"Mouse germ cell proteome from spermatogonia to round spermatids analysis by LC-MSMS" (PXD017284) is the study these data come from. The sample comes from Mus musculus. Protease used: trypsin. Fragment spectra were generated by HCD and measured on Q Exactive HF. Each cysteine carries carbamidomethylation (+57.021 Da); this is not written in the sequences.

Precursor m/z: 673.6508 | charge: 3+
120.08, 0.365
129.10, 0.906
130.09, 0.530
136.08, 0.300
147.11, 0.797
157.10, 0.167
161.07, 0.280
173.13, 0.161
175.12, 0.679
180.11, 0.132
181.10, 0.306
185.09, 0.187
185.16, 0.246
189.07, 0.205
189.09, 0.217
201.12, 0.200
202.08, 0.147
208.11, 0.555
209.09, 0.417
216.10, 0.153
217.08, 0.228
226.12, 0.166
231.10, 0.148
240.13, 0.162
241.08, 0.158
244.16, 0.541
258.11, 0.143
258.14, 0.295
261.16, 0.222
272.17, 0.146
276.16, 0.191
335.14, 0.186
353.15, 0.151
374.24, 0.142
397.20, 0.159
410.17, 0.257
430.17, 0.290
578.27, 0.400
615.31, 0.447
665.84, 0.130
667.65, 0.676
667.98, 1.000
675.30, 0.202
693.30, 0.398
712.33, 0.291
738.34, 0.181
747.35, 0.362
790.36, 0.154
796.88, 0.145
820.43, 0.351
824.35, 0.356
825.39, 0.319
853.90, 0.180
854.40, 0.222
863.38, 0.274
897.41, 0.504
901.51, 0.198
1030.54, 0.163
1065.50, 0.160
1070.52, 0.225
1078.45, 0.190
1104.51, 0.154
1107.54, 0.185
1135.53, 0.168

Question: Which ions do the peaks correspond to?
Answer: {"y1 +K": 147.11, "y2 +E": 276.16, "y5 +SSQ": 578.27, "y6 +D": 693.30, "y7 +M": 824.35, "y13++": 747.35, "y14++ +V": 796.88, "y15++ +G": 825.39, "y16++ +G": 853.90, "y17++ +S": 897.41, "b2 +QP": 226.12, "y1-H2O": 129.10, "y1-NH3": 130.09, "y2-H2O": 258.14, "y6-H2O": 675.30, "y13-H2O++": 738.34, "b2-H2O": 208.11, "b2-NH3": 209.09, "b4-NH3": 353.15, "b5-NH3": 410.17, "b8-H2O++": 397.20, "b11-NH3": 1065.50, "b14-H2O++": 712.33, "prec-H2O+++": 667.65, "prec-NH3+++": 667.98, "int. GV": 157.10, "int. SL-CO": 173.13, "int. PS": 185.09, "int. SL": 201.12, "int. SGG": 202.08, "int. SQ": 216.10, "int. QE": 258.11, "y16++ M+1": 854.40}

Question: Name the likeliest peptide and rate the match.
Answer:
#1 QPSGGVERPSSLMDSSQEK, 99%

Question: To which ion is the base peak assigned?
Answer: mz=667.98; ion=prec-NH3+++; description=the whole peptide after loss of ammonia

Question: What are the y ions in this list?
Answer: y1, y2, y5, y6, y7, y13, y14, y15, y16 and y17.

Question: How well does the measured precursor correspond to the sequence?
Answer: By calculation the m/z is 673.6531, which means an error of -3.4 ppm.

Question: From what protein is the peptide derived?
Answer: Regulation of nuclear pre-mRNA domain-containing protein 2 (Rprd2, Q6NXI6), residues 821 to 839.